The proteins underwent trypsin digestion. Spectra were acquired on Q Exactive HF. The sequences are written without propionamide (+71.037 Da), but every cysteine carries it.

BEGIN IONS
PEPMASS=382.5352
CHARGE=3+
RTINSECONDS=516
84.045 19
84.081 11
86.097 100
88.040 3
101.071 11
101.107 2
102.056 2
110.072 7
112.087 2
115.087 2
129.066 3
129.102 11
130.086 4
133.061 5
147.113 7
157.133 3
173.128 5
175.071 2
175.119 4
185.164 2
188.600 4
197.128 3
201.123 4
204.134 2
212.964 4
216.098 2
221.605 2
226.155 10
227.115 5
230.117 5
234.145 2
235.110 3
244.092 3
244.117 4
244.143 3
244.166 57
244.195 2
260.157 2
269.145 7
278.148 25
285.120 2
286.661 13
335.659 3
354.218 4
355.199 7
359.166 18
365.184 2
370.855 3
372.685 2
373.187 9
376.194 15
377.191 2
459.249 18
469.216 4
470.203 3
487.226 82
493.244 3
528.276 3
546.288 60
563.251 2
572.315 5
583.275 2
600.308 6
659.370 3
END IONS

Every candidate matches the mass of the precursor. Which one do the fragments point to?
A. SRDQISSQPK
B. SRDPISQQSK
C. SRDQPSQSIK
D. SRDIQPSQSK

A, sequence SRDQISSQPK. For the b and y ions, the match counts are 10 for A, 4 for B, 6 for C and 6 for D.

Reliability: 0.99
Marked peaks: 84.045: Q-NH3 immonium | 84.081: K-NH3 immonium | 86.097: L/I immonium | 88.040: D immonium | 101.071: Q immonium | 101.107: K immonium | 112.087: R-NH3 immonium | 129.102: y1-H2O | 130.086: y1-NH3 | 147.113: y1 | 173.128: internal-IS-CO | 175.071: internal-SS | 201.123: internal-IS | 216.098: internal-SQ | 226.155: y2-H2O | 227.115: b2-NH3 | 235.110: b4-H2O^2 | 244.092: internal-DQ | 244.117: b4^2 | 244.143: b2 | 244.166: y2 | 335.659: b6-NH3^2 | 355.199: y3-NH3 | 359.166: b3 | 459.249: y4 | 469.216: b4-H2O | 470.203: b4-NH3 | 487.226: b4 | 528.276: y5-H2O | 546.288: y5 | 572.315: a5 | 583.275: b5-NH3 | 600.308: b5 | 659.370: y6